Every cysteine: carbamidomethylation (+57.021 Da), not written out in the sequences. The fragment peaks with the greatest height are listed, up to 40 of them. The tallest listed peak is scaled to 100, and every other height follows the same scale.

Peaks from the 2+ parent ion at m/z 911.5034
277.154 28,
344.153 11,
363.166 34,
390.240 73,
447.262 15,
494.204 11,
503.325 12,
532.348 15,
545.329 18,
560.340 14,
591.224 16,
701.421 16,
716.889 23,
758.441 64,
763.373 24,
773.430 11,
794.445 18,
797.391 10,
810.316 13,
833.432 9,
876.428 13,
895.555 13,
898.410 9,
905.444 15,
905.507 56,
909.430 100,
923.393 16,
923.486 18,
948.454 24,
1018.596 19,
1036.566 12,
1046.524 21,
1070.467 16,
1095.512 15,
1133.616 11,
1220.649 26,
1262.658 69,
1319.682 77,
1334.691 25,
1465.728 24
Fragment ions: 794.45 is y7, 923.49 is y8 +E, 1036.57 is y9 +L, 1262.66 is y11 +PE, 1319.68 is y12 +G, 716.89 is y13^2+ +L, 773.43 is y14^2+ +L, 277.15 is b2 +IY, 390.24 is b3 +L, 503.33 is b4 +L, 560.34 is b5 +G, 532.35 is a5, 447.26 is int YLLG
Peptide candidates:
1. IYLLGPELETANYVVK (strong)
Chemical formula: C86H136N18O25 | Theoretical neutral mass: 1820.9924 Da | Precursor mass error: -0.1 ppm | Share of listed intensity explained: 38%

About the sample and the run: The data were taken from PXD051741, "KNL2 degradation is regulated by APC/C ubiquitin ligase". The analysed material came from Arabidopsis thaliana. Experimental condition: extract: IgG bead affinity purification, in-gel tryptic digest. The protein sample was treated with trypsin for digestion. Spectrometer: maXis.